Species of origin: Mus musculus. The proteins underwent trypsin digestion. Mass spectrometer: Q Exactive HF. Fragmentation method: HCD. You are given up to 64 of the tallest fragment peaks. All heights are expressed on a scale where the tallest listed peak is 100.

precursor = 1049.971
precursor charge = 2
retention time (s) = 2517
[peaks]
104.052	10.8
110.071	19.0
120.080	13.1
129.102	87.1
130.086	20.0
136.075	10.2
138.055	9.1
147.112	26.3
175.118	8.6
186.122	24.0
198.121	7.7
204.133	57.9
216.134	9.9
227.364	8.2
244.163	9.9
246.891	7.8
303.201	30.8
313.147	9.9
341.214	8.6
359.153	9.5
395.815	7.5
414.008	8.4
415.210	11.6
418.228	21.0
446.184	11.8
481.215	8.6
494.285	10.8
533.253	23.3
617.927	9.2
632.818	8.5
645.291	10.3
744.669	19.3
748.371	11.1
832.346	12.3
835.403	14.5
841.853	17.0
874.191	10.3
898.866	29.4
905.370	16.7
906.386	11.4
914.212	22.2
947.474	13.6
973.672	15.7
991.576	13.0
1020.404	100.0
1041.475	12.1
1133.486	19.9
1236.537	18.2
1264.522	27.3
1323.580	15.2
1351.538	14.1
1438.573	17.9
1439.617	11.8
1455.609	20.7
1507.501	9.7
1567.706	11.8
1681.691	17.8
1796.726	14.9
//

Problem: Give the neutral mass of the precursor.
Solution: It comes to 2097.927 Da, via (m/z − 1.00728) × 2.

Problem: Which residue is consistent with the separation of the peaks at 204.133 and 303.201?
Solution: Observed 99.068, residue mass 99.068, matched to valine (V).

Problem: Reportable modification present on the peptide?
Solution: Yes, the following: cyclisation to pyroglutamate on the N-terminus.

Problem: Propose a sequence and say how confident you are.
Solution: (-17.03)-QFRTEMEDLMSSKDDVGK
Assignment confidence: confident

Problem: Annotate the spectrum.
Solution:
immonium M 104.052
immonium F 120.080
y1-H2O 129.102
y1-NH3 130.086
y1 147.112
y2-H2O 186.122
internal SK-H2O 198.121
y2 204.133
internal SK 216.134
y3 303.201
internal KDD 359.153
b3 415.210
y4 418.228
internal SKDD 446.184
y5 533.253
b5 645.291
y7 748.371
b14-H2O++ 832.346
y8 835.403
b15++ 898.866
b7 905.370
b8 1020.404
p-NH3++ 1041.475
b9 1133.486
b10 1264.522
y12 1323.580
b11 1351.538
b12 1438.573
b14 1681.691
b15 1796.726